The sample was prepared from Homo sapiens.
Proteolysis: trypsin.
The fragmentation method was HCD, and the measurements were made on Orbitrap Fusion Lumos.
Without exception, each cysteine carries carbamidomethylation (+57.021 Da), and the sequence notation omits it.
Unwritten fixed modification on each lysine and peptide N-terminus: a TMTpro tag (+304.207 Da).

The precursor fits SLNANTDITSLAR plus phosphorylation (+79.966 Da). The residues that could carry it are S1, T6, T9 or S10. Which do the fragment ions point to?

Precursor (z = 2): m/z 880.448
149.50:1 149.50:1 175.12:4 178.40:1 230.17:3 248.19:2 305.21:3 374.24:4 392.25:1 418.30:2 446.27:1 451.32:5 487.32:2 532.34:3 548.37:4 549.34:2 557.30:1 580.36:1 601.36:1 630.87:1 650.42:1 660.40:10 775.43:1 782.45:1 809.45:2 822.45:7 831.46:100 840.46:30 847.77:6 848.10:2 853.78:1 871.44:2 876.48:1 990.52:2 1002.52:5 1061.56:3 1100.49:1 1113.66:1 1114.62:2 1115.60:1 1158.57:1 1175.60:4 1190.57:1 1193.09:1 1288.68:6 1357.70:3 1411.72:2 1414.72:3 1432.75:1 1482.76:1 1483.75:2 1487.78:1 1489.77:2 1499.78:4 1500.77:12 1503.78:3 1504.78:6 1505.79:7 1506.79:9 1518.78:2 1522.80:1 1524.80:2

The modification lies on S1, hence S(+79.97)LNANTDITSLAR. When tested against y10 at 1061.56, y11 at 1175.60 and y12 at 1288.68, the placement at S1 holds and the placement at T6 does not. Ion evidence (y6 at 660.40, y11 at 1175.60 and y12 at 1288.68) fits S1, not T9. A fit to y6 at 660.40, y11 at 1175.60 and y12 at 1288.68 is obtained with S1 and not with S10.

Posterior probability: 0.99
Labelled peaks:
- y1, 175.12
- y4, 446.27
- y6, 660.40
- y7, 775.43
- y8, 876.48
- y9, 990.52
- y10, 1061.56
- y11, 1175.60
- y12, 1288.68
- b7, 1100.49
- y11-NH3, 1158.57
- b2-H3PO4, 487.32
- b3-H3PO4, 601.36
- b7-H3PO4, 1002.52
- b8-H3PO4, 1115.60
- a2, 557.30
- p-H3PO4++, 831.46
- p-H2O++, 871.44
- tag ion, 305.21